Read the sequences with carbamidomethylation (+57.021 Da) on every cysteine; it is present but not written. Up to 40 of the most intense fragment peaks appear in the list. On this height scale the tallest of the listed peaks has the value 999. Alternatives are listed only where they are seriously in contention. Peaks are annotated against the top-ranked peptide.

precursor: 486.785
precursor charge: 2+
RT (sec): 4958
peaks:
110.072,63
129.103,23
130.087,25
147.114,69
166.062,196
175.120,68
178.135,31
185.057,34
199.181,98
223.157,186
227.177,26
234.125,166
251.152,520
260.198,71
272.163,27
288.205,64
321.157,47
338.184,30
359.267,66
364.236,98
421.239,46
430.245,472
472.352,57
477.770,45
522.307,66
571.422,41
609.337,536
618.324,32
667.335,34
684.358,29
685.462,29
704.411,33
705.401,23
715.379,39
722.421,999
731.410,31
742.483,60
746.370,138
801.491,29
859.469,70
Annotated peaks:
y1	175.12
y2	338.18
y5	609.34
y6	722.42
y7++	430.25
b2	251.15
b3	364.24
b5	522.31
y2-NH3	321.16
y6-H2O	704.41
y6-NH3	705.40
y7-H2O++	421.24
a2	223.16
int LSA	272.16
imm(H)	110.07
Likeliest peptide: IHLSALYR
How sure: secure, 99%
Other possibilities: n/a
Elemental formula: C45H73N13O11 | Theoretical neutral mass: 971.5553 Da | Share of listed intensity explained: 68% | Backbone bonds with an ion: 6 of 7 | Protein's organism: Caenorhabditis elegans | Observed mass: 971.555 Da

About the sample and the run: Sampled organism(s): Caenorhabditis elegans. For digestion, trypsin was used. Instrument and fragmentation method: Orbitrap Fusion Lumos, HCD.